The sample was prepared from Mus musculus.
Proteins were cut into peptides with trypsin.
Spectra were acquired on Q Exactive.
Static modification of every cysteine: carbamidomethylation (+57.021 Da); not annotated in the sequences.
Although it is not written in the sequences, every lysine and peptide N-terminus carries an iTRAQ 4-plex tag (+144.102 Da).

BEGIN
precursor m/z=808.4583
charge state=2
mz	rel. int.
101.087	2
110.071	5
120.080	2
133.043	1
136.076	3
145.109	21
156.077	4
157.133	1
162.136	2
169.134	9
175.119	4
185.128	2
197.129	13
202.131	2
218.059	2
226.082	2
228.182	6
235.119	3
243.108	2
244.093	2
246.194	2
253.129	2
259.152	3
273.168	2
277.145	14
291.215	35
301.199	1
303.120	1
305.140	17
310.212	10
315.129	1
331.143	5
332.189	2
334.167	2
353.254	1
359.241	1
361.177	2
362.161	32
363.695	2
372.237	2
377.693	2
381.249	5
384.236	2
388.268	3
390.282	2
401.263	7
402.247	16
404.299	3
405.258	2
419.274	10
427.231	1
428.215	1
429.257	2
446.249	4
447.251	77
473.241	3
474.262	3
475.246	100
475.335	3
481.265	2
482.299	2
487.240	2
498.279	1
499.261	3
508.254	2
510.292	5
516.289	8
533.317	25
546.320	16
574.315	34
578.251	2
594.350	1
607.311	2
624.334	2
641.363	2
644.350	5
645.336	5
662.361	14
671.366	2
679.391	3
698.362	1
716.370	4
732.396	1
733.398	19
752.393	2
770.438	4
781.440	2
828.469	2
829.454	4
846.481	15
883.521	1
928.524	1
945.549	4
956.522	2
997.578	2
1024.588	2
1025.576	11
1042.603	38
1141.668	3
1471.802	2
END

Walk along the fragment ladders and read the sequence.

The 2+ precursor at m/z 808.4583 corresponds to a neutral mass of 1614.902 Da.

y fragments, read from the C-terminus, starting with one water and one proton (19.018):
y1 291.215: +272.197 = K(+144.10)
y2 419.274: +128.059 = Q
y3 533.317: +114.043 = N
y4 662.361: +129.044 = E
y5 733.398: +71.037 = A
y6 846.481: +113.083 = L/I
y7 945.549: +99.068 = V
y8 1042.603: +97.054 = P
y9 1141.668: +99.065 = V
Last y ion to whole peptide (MH+): 474.24 = unidentified residues

b ladder as read from the N-terminus, with a proton (1.007) as the base:
b1 305.140: +304.133 = C(+57.02) with the terminal +144.10
b2 362.161: +57.021 = G
b3 475.246: +113.085 = L/I
b4 574.315: +99.069 = V
b5 671.366: +97.051 = P
b6 770.438: +99.072 = V
b7 883.521: +113.083 = L/I

The matched sequence, CGLVPVLAENQK, has a theoretical mass of 1614.901 Da. The masses do not tell L from I, so that choice is not read from the ladders.

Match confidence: 0.99
Annotated peaks: 291.215 (y1+), 419.274 (y2+), 533.317 (y3+), 662.361 (y4+), 733.398 (y5+), 846.481 (y6+), 945.549 (y7+), 1042.603 (y8+), 1141.668 (y9+), 305.140 (b1+), 362.161 (b2+), 475.246 (b3+), 574.315 (b4+), 671.366 (b5+), 770.438 (b6+), 883.521 (b7+), 401.263 (y2-H2O+), 402.247 (y2-NH3+), 516.289 (y3-NH3+), 644.350 (y4-H2O+), 645.336 (y4-NH3+), 716.370 (y5-NH3+), 828.469 (y6-H2O+), 829.454 (y6-NH3+), 928.524 (y7-NH3+), 1024.588 (y8-H2O+), 1025.576 (y8-NH3+), 277.145 (a1+), 334.167 (a2+), 447.251 (a3+), 546.320 (a4+), 157.133 (int LA-CO), 169.134 (int VP-CO), 185.128 (int LA), 197.129 (int VP), 226.082 (int EN-H2O), 243.108 (int NQ), 244.093 (int EN), 310.212 (int LVP), 315.129 (int AEN), 381.249 (int PVLA), 428.215 (int LAEN), 510.292 (int PVLAE), 624.334 (int PVLAEN), 133.043 (C(cam) immonium), 145.109 (whole tag)